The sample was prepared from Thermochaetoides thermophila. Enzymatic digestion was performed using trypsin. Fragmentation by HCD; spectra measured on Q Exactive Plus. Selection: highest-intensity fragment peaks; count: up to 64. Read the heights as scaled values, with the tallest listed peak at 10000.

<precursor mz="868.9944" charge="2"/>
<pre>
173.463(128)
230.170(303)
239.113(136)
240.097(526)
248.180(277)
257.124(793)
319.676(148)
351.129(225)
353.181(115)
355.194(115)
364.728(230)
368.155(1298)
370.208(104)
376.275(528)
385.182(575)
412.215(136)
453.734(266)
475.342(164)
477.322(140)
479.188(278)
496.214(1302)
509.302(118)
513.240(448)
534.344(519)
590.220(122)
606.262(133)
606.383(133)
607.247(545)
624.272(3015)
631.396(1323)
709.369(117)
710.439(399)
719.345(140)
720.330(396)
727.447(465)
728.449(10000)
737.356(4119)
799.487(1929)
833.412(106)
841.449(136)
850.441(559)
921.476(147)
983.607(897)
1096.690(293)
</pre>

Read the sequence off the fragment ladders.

The neutral mass calculated from the precursor m/z 868.9944 and charge 2+ is 1735.974 Da.

The y series is read from the C-terminus and starts from water plus a proton (19.018):
y1 376.275: +357.257 = K(+229.16)
y2 477.322: +101.047 = T
y3 534.344: +57.022 = G
y4 631.396: +97.052 = P
y5 728.449: +97.053 = P
y6 799.487: +71.038 = A
y8 983.607: +184.120 = maybe A + L/I; order not shown
y9 1096.690: +113.083 = L/I
MH+ - last y ion: 640.29 = a gap, not read here

For the b series, read from the N-terminus and start from a proton (1.007):
b2 257.124: +256.117 = a gap consistent with Q + Q
b3 385.182: +128.058 = Q
b4 513.240: +128.058 = Q

Between the cleavages of b 513.240 and y 1096.690, by the precursor mass: 128.06 = Q

These steps get as far as (256.117 Da)QQQL(184.120 Da)APPGTK[TMT6plex], leaving the gaps open. Any L could be I.

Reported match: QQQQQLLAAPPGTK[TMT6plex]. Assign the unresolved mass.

QQ weighs 256.117, for the gap of 256.117.
LA weighs 184.121, for the gap of 184.120.
Total: 1735.978 Da calculated, 1735.974 Da from the precursor.

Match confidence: 0.99
Fragment assignments: cleaved tag at 230.170; b2-H2O at 239.113; b2-NH3 at 240.097; b2 at 257.124; internal-PPGT at 353.181; b3-NH3 at 368.155; internal-QQL at 370.208; y1 at 376.275; b3 at 385.182; y2 at 477.322; b4-NH3 at 496.214; b4 at 513.240; y3 at 534.344; b5-NH3 at 624.272; y4 at 631.396; y5-H2O at 710.439; y5 at 728.449; b6-NH3 at 737.356; y6 at 799.487; b7-NH3 at 850.441; b8-NH3 at 921.476; y8 at 983.607; y9 at 1096.690